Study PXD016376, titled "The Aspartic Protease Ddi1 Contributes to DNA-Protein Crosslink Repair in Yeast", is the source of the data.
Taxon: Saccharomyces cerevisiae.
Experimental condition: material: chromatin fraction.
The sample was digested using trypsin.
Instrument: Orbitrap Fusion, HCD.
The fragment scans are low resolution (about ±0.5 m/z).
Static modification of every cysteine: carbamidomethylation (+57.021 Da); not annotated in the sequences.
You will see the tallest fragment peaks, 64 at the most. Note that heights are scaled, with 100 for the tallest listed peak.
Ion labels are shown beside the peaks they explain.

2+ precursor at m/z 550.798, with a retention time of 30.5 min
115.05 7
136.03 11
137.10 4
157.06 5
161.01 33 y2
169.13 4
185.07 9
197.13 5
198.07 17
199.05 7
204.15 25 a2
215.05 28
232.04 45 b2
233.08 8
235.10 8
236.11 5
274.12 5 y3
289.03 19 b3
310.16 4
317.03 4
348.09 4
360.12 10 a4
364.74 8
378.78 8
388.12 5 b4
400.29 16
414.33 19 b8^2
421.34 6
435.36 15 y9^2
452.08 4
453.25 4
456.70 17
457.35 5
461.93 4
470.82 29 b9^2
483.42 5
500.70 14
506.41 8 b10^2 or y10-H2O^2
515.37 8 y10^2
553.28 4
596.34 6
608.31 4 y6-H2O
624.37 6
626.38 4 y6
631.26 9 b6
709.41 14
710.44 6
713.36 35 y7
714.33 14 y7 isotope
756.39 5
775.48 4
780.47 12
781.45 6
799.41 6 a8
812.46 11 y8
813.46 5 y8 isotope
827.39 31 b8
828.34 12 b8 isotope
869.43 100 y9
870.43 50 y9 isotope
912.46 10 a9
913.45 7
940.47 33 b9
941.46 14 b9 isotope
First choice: ACGVSRPVIAA
Match confidence: 0.99
Other possibilities: n/a
Molecular formula: C46H81N15O14S
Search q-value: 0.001
Measured neutral mass: 1099.581 Da
Cleavage: one end was not made by the enzyme
Residues the ladder does not order: P7-V8